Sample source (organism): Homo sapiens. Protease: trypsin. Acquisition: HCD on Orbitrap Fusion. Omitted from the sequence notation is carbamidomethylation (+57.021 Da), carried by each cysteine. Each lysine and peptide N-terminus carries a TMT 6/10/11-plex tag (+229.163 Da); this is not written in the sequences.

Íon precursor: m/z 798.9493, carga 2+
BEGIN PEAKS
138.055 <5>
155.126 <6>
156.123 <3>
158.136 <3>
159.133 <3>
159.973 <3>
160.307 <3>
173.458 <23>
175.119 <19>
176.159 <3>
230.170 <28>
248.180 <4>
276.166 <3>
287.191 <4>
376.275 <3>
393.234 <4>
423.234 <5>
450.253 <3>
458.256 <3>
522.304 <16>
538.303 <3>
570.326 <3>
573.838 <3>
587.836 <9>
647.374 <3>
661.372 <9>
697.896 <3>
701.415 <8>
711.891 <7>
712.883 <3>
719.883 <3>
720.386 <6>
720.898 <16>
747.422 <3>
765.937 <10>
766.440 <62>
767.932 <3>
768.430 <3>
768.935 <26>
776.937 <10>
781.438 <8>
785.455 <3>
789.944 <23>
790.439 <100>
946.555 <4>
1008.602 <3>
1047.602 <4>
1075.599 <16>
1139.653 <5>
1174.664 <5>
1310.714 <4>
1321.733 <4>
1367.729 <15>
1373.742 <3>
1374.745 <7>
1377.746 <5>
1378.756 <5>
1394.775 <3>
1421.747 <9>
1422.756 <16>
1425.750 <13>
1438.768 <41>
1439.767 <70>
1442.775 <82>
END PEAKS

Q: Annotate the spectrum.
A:
- y1, 175.119
- y2, 276.166
- y3, 423.234
- y4, 522.304
- y6, 1008.602
- y7, 1139.653
- y7^2+, 570.326
- y9, 1310.714
- b1, 287.191
- b3, 458.256
- b5, 946.555
- b6, 1075.599
- b6^2+, 538.303
- b7, 1174.664
- b7^2+, 587.836
- b8, 1321.733
- b8^2+, 661.372
- b9^2+, 711.891
- a6, 1047.602
- prec-H2O^2+, 789.944
- prec-NH3^2+, 790.439
- cleaved tag, 230.170

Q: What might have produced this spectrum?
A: GGNMKEVFTR, probability 99%

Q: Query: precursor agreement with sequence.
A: -1.2 ppm, based on a calculated m/z of 798.9502.

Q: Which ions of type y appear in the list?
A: y1, y2, y3, y4, y6, y7 and y9.

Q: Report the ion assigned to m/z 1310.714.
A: The m/z 1310.714 peak is y9, meaning the last 9 residues (GNMKEVFTR), charge 1+.

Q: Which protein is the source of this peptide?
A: Creatine kinase B-type (CKB, P12277), residues 243 to 252.